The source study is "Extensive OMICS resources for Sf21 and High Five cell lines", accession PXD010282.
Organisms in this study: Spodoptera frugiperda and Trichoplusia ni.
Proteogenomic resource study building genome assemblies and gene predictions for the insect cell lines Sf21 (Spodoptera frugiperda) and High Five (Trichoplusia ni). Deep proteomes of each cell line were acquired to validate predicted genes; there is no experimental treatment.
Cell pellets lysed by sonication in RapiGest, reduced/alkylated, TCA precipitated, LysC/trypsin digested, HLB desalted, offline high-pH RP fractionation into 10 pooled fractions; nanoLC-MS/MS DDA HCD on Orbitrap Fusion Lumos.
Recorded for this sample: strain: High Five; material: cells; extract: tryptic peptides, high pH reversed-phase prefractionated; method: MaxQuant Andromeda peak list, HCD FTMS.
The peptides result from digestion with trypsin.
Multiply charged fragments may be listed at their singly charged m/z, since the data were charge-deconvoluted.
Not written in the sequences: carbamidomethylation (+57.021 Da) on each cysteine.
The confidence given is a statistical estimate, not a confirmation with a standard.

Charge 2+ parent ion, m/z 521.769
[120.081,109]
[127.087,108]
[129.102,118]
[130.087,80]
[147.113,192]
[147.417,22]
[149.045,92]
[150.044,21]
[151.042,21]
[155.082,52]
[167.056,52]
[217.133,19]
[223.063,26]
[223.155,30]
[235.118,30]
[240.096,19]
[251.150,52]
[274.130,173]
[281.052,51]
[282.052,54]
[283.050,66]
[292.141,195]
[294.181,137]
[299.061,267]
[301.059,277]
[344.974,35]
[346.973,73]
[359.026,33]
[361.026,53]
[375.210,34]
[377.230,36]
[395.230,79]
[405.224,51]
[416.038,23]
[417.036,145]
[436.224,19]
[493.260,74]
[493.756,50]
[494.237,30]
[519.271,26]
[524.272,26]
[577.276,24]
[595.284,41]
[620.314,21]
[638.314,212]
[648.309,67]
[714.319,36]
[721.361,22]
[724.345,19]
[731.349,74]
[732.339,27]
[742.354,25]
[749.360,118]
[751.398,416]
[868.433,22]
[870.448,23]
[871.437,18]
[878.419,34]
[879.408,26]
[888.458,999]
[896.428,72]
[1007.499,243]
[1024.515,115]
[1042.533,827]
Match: GPHLNETFK
How sure: high, 99%
Mods: none
Calculated mass: 1041.5243 Da
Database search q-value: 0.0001
Species: Trichoplusia ni
Order not fixed by the main ion series: none
Fragment ions:
888.458: y7
1042.533: parent
751.398: y6
638.314: y5
292.141: b3
147.113: y1
274.130: b3-18
294.181: y2
129.102: y1-18
749.360: b7
120.081: Imm-F
127.087: a2
130.087: y1-17
395.230: y3
493.260: y8^2+
731.349: b7-18
896.428: b8
648.309: b6
251.150: internal HL
155.082: b2
405.224: b4
377.230: a4
878.419: b8-18
235.118: internal PH
223.155: internal HL-28
494.237: internal HLNE
732.339: b7-17
879.408: b8-17
519.271: b5
524.272: y4
870.448: y7-18
868.433: a8
721.361: a7
620.314: a6
436.224: y7-17^2+
871.437: y7-17